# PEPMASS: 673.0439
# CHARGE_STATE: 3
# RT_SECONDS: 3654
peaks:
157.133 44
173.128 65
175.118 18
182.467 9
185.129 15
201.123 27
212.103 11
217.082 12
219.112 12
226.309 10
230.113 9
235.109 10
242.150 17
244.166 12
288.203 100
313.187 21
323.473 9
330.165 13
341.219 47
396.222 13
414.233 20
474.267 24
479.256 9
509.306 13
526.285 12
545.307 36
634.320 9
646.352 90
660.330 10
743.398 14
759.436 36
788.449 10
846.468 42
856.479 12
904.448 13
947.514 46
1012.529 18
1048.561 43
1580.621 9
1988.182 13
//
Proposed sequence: AIQTISELLTTSLTAADIR
How sure: 0.99
PTMs: none | Formula: C87H153N23O31 | Monoisotopic mass: 2016.1103 Da | Precursor mass error: -0.2 ppm | Explained intensity: 78% | Cleavages seen: 14 of 18 | Neutral mass: 2016.110 Da
Fragment matches: y1+ = 175.118 | y2+ = 288.203 | y4+ = 474.267 | y5+ = 545.307 | y6+ = 646.352 | y7+ = 759.436 | y8+ = 846.468 | y9+ = 947.514 | y10+ = 1048.561 | b2+ = 185.129 | b3+ = 313.187 | b4+ = 414.233 | b7+ = 743.398 | b8+ = 856.479 | b4-H2O+ = 396.222 | b5-H2O+ = 509.306 | a2+ = 157.133 | int(IS-CO) = 173.128 | int(IS) = 201.123 | int(QT-H2O) = 212.103 | int(SE) = 217.082 | int(QT) = 230.113 | int(IQ) = 242.150 | int(ISE) = 330.165

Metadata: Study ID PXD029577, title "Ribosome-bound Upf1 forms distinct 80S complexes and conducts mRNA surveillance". In terms of species, the sample is from Saccharomyces cerevisiae. Sample details: method: Orbitrap Fusion Lumos, C-terminal FLAG tag dataset. Peptides were produced with trypsin as the protease.